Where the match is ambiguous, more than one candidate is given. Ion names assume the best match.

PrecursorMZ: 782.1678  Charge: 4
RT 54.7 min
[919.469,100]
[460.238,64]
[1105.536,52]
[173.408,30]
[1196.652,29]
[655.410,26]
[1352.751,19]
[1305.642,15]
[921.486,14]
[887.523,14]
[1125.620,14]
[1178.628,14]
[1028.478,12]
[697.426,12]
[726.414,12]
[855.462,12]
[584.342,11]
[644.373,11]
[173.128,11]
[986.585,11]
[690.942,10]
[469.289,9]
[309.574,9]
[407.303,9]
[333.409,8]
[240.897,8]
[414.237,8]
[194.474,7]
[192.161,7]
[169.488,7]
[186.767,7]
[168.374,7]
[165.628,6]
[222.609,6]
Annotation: 919.469 y8, 460.238 y8²⁺, 1105.536 y10 +GE, 1305.642 y12 +SI, 414.237 b5, 584.342 b7 +GL, 697.426 b8 +I, 1125.620 b12, 1196.652 b13 +A, 1352.751 b15 +VG, 173.128 a2
Likeliest peptide: SLGGVGLIELGEAVGVVAAQSIGEPGTQLTM[Oxidation]R
Confidence in the match: 90%
Calculated monoisotopic mass: 3124.6438 Da
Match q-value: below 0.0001
Precursor neutral mass: 3124.642 Da

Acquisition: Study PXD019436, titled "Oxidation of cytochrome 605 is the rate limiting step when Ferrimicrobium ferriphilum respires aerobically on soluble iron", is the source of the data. Sample from Ferrimicrobium acidiphilum DSM 19497. Sample conditions: strain: DSM 19497; material: cells. The proteins were cleaved with trypsin. These are HCD spectra acquired on Orbitrap Fusion.